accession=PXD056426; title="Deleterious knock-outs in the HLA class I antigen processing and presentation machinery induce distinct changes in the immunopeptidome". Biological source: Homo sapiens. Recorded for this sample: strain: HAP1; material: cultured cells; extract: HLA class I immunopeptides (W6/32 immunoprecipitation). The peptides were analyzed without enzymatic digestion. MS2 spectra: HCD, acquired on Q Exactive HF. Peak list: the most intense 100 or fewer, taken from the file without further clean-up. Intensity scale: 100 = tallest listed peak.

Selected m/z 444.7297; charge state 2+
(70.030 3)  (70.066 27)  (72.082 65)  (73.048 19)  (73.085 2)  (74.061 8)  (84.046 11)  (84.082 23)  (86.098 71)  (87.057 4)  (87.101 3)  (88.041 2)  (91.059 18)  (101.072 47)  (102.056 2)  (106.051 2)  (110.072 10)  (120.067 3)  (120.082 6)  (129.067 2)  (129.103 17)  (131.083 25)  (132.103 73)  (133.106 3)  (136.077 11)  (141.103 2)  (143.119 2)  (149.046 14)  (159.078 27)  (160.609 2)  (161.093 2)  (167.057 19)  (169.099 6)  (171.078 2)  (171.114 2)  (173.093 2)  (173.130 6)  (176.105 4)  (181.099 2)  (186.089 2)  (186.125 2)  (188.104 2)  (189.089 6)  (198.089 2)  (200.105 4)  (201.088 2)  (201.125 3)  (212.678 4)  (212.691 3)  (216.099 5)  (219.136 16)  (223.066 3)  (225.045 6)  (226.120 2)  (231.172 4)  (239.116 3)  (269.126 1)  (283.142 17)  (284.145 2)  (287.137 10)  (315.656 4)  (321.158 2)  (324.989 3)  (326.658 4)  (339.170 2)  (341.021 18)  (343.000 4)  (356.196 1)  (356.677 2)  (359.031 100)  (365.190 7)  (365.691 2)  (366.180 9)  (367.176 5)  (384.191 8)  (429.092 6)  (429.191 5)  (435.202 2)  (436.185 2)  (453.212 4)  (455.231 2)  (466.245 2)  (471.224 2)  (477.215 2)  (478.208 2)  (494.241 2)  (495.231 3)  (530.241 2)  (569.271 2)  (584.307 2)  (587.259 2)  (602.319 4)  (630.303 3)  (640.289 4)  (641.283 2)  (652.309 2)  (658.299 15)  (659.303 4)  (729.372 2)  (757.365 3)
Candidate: SAQPANTSL (confidence 99%)
Calculated monoisotopic mass: 887.4349 Da | Precursor mass error: +11.2 ppm | Intensity explained: 43% | Cleavages seen: 7 of 8 | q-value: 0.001 | Protein match: Pumilio homolog 1 (PUM1, Q14671) | Protein's organism: Homo sapiens | Stretches of unproven order: S1-A2
What each peak is: 132.103 is y1 +L, 219.136 is y2 +S, 602.319 is y6, 159.078 is b2 +SA, 287.137 is b3 +Q, 384.191 is b4 +P, 455.231 is b5 +A, 569.271 is b6 +N, 201.125 is y2-H2O, 584.307 is y6-H2O, 269.126 is b3-H2O, 366.180 is b4-H2O, 652.309 is b7-H2O, 131.083 is a2, 356.196 is a4, 283.142 is int PAN, 471.224 is int PANTS, 70.066 is immonium P, 74.061 is immonium T, 84.046 is immonium Q-NH3, 86.098 is immonium L/I, 87.057 is immonium N, 101.072 is immonium Q, 87.101 is immonium L/I isotope, 133.106 is y1 isotope, 284.145 is int PAN isotope